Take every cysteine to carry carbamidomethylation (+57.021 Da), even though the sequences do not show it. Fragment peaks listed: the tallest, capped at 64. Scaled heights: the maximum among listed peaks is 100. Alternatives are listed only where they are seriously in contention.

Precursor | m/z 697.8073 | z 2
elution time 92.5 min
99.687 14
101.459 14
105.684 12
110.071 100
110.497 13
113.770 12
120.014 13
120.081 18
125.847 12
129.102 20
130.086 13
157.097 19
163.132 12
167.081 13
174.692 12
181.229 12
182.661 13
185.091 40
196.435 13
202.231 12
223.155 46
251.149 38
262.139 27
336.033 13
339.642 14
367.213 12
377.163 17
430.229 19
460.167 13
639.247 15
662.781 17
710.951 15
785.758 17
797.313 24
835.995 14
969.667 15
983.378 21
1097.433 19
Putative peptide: PSINWGTMMDDK
Match confidence: 99%
Modifications: none
Elemental formula: C59H91N15O20S2
Mass error: -0.4 ppm
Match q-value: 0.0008
Source protein: Periplakin (PPL, A0A671V0I1)
Measured neutral mass: 1393.600 Da
Ions assigned:
m/z 262.139: y(2)
m/z 377.163: y(3)
m/z 639.247: y(5)
m/z 797.313: y(7)
m/z 983.378: y(8)
m/z 1097.433: y(9)
m/z 185.091: b(2)
m/z 129.102: y(1)-H2O
m/z 130.086: y(1)-NH3
m/z 167.081: b(2)-H2O
m/z 157.097: a(2)

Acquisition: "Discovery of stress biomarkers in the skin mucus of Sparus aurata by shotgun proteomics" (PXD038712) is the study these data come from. Sample from Sparus aurata. Recorded for this sample: material: skin mucus; treatment: hypoxia. Digestion protease: trypsin. Tandem mass spectra were obtained on Q Exactive.